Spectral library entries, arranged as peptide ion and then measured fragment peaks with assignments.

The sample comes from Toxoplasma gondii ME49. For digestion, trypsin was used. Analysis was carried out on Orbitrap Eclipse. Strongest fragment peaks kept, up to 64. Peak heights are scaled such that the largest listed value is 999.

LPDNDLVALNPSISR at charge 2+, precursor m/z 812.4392
1) 109.8812; 35
2) 110.0713; 35
3) 118.5104; 34
4) 120.0806; 73
5) 129.1021; 81
6) 157.1333; 98 = AL-CO internal
7) 175.1187; 80 = y1
8) 183.1492; 110 = a2
9) 185.1288; 103 = AL internal
10) 201.1224; 55 = SI internal
11) 211.1451; 58 = b2
12) 213.0867; 86 = PD internal
13) 327.1327; 73 = PDN internal
14) 355.1628; 195
15) 361.2065; 58
16) 371.1567; 65
17) 383.1578; 137
18) 442.1596; 292 = PDND internal
19) 527.2480; 64 = a5
20) 538.2201; 137 = b5-NH3
21) 555.2410; 266 = b5
22) 559.3218; 269 = y5
23) 637.2848; 65
24) 640.3287; 65
25) 654.3138; 70 = PDNDLV internal
26) 673.3649; 324 = y6
27) 690.3349; 79
28) 693.3077; 73
29) 697.3190; 59
30) 755.8939; 74 = y14^2+
31) 786.4523; 320 = y7
32) 857.4852; 999 = y8
33) 956.5552; 549 = y9
34) 1069.6438; 304 = y10
35) 1104.5049; 69
36) 1112.4586; 80
37) 1184.6636; 172 = y11
38) 1298.7053; 101 = y12
39) 1413.7256; 289 = y13
Confidence: 0.99